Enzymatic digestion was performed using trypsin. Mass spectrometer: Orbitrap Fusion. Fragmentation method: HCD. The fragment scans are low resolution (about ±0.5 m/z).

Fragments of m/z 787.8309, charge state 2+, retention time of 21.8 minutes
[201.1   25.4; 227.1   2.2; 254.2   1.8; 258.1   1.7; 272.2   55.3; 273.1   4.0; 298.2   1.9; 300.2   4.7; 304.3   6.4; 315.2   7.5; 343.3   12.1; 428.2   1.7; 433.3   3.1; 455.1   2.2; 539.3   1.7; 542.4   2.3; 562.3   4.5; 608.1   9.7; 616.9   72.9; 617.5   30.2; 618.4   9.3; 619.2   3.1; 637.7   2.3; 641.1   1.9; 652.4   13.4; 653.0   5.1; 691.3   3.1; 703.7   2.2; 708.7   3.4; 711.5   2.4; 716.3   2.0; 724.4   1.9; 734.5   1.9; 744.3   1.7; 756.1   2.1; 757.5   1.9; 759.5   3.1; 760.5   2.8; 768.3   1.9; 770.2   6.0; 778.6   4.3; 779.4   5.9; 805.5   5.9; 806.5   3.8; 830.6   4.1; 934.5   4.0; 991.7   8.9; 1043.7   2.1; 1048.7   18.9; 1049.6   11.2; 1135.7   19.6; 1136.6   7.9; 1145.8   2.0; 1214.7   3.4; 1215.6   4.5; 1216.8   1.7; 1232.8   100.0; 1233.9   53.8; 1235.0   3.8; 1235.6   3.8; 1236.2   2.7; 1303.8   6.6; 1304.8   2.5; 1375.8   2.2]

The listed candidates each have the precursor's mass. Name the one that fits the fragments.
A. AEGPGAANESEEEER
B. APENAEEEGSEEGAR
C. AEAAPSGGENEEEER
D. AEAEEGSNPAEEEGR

The answer is C. The matched b and y ions number 7 for A, 2 for B, 18 for C and 6 for D.

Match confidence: confident
Peak identities: {"201.1": "b2", "272.2": "b3", "304.3": "y2", "315.2": "a4", "343.3": "b4", "433.3": "y3", "562.3": "y4", "608.1": "y11-H2O^2", "616.9": "y11^2", "652.4": "y12^2", "691.3": "y5", "805.5": "y6", "806.5": "y6+i", "934.5": "y7", "991.7": "y8", "1048.7": "y9", "1049.6": "y9+i", "1135.7": "y10", "1136.6": "y10+i", "1214.7": "y11-H2O", "1215.6": "y11-NH3", "1216.8": "y11-NH3+i", "1232.8": "y11", "1233.9": "y11+i", "1303.8": "y12", "1304.8": "y12+i"}